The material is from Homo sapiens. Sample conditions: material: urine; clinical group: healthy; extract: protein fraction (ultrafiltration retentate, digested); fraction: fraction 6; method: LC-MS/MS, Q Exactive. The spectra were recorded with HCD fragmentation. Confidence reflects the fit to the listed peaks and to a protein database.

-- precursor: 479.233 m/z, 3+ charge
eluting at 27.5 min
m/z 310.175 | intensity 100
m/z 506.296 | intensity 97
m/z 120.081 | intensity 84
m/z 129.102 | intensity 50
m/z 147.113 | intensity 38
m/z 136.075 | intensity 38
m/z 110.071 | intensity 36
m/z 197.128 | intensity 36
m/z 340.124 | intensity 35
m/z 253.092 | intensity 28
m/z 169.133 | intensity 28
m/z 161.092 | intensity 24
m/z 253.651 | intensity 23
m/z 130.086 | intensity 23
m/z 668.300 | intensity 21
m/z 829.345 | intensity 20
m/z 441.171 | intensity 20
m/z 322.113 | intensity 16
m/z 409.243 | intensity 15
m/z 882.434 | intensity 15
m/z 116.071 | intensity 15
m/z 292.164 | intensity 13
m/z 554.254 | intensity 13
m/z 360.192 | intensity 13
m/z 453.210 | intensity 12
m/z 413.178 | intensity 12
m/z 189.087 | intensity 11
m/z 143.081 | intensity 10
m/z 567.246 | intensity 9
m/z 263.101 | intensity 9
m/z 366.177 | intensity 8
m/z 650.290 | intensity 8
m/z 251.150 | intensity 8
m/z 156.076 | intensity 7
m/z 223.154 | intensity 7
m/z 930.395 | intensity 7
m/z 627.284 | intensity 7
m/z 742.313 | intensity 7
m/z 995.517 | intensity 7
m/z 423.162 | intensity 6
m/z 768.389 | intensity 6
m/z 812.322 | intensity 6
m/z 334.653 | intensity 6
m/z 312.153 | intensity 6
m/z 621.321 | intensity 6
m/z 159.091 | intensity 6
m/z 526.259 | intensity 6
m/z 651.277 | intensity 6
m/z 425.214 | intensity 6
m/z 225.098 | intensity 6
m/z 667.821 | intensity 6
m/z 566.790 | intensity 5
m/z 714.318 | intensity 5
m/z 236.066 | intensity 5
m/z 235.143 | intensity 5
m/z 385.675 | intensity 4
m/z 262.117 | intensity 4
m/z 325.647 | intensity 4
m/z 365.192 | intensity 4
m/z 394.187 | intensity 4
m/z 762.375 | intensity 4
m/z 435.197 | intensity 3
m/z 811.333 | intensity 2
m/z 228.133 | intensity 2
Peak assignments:
147.11  y1 +K
310.18  y2 +Y
409.24  y3 +V
506.30  y4 +P
253.65  y4++
621.32  y5 +D
768.39  y6 +F
882.43  y7 +N
995.52  y8 +I
566.79  y9++ +H
667.82  y11++ +SD
189.09  b2 +TS
441.17  b4 +DH
554.25  b5 +I
668.30  b6 +N
334.65  b6++
930.40  b8 +FD
129.10  y1-H2O
130.09  y1-NH3
292.16  y2-H2O
423.16  b4-H2O
650.29  b6-H2O
651.28  b6-NH3
325.65  b6-H2O++
161.09  a2
413.18  a4
526.26  a5
169.13  PV-CO internal
197.13  PV internal
223.15  HI-CO internal
225.10  DH-CO internal
228.13  IN internal
251.15  HI internal
253.09  DH internal
262.12  NF internal
263.10  FD internal
312.15  DPV internal
322.11  SDH-H2O internal
340.12  SDH internal
360.19  PVY internal
365.19  HIN internal
366.18  DHI internal
453.21  SDHI internal
110.07  imm(H)
120.08  imm(F)
136.08  imm(Y)
Putative IDs:
1. TSDHINFDPVYK (prob. 99%)
Calculated mass: 1434.6779 Da; Bonds covered: 11 of 11